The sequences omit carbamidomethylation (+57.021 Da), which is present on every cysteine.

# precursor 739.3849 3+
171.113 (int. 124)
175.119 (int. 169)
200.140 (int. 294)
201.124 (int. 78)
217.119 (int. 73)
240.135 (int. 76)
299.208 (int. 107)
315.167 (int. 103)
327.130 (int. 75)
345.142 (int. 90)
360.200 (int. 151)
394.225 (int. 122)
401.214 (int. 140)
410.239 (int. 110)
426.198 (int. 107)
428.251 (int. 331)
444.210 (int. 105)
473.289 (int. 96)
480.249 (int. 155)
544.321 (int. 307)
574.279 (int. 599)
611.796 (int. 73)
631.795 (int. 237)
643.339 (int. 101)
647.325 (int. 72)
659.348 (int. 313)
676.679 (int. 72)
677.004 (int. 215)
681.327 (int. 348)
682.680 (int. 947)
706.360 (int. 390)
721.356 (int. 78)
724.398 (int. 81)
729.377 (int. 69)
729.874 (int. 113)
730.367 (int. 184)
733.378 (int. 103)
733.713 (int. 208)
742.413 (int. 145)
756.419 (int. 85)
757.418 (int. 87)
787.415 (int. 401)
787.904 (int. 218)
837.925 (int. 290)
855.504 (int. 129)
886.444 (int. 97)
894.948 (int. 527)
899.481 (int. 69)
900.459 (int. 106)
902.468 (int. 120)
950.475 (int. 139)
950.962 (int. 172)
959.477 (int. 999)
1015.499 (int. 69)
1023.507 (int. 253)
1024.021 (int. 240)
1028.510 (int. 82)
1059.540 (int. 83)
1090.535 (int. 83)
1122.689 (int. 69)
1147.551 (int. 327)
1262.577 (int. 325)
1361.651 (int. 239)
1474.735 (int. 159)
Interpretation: VAKENTVIVDGMGDKDAIANR, near certain
Mods: none
Formula: C92H158N28O33S
Precursor error: +2.8 ppm
Intensity explained: 73%
Bonds covered: 19 of 20
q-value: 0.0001
Fragment ions:
ion	m/z
b2	171.11
y1	175.12
int. AK	200.14
int. TV	201.12
b3	299.21
int. NTV	315.17
int. ENT-H2O	327.13
int. ENT	345.14
y3	360.20
y7++	394.23
b4-H2O	410.24
b4	428.25
int. ENTV	444.21
y4	473.29
y9++	480.25
y5	544.32
y11++	574.28
y12++	631.80
b6	643.34
y6	659.35
y13++	681.33
y19+++	682.68
y20+++	706.36
b7-H2O	724.40
p-H2O+++	733.38
p-NH3+++	733.71
b7	742.41
y15++	787.42
y16++	837.93
b8	855.50
y17-NH3++	886.44
y17++	894.95
y8	902.47
y18-H2O++	950.48
y18-NH3++	950.96
y19++	1023.51
y10	1090.54
y11	1147.55
y12	1262.58
y13	1361.65
y14	1474.74

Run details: Proteolysis was carried out with trypsin.